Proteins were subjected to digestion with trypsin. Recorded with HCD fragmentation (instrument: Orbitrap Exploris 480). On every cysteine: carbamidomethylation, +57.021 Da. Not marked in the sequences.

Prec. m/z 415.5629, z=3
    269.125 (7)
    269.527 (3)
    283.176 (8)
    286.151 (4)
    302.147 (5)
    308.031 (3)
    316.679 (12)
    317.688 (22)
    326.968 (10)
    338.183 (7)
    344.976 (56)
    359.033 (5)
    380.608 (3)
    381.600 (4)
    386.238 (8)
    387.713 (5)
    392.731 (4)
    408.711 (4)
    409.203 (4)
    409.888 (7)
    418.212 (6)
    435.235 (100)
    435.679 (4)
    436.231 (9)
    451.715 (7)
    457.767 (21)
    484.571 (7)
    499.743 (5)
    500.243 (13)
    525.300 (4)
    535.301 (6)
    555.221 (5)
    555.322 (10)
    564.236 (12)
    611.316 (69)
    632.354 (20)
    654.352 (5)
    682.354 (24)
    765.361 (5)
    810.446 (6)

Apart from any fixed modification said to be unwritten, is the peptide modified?
Negative.

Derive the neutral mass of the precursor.
(m/z − 1.00728) × 3 = 1243.667 Da.

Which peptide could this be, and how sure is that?
1. ERPLDAKPYR, almost certain

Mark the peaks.
269.125 [b2-NH3], 286.151 [b2], 317.688 [y5 2+], 338.183 [y2], 409.888 [prec-NH3 3+], 418.212 [y3-NH3], 435.235 [y3], 525.300 [internal PLDAK], 611.316 [b5], 682.354 [b6], 810.446 [b7]

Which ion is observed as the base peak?
mz=435.235; ion=y3; description=the last 3 residues (PYR), charge 1+

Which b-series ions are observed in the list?
b2, b5, b6 and b7.

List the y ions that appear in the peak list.
y2, y3 and y5.

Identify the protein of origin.
Tetratricopeptide repeat protein (MXAN_1423, Q1DCE3), residues 1199 to 1208.